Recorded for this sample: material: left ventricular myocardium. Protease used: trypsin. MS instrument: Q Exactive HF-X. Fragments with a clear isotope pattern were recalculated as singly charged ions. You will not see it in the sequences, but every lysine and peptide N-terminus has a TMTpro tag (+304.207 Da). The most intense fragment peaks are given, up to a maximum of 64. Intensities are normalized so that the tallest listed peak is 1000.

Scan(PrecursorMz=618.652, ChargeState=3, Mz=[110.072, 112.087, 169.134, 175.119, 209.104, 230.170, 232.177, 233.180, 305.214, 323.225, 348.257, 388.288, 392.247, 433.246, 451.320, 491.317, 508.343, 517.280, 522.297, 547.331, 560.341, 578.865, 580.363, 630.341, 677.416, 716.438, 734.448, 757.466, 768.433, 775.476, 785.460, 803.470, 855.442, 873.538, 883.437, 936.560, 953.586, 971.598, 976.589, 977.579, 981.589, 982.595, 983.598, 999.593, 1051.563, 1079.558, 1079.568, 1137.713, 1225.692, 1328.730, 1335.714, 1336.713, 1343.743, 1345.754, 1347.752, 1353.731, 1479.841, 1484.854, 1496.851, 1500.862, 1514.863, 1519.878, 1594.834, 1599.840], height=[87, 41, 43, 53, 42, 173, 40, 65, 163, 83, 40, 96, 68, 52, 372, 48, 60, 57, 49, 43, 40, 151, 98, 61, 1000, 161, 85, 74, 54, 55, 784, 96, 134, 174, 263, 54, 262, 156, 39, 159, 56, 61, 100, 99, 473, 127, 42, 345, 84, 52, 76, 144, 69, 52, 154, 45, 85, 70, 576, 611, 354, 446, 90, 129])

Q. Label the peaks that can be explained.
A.
m/z 112.087: Imm-R-NH3
m/z 305.214: cleaved tag
m/z 392.247: b1
m/z 451.320: y1
m/z 491.317: b2
m/z 560.341: b3-H3PO4
m/z 580.363: y2
m/z 677.416: y3
m/z 716.438: b4-H3PO4
m/z 873.538: y5
m/z 883.437: b5-H3PO4
m/z 1079.558: b7-H3PO4

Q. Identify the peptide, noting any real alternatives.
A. SVS(ph)RS(ph)PVPEK
Match confidence: firm

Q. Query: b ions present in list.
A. b1 and b2.

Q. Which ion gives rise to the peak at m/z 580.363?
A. m/z 580.363 represents y2, namely the last 2 residues (EK), charge 1+.

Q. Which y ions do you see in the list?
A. y1, y2, y3 and y5.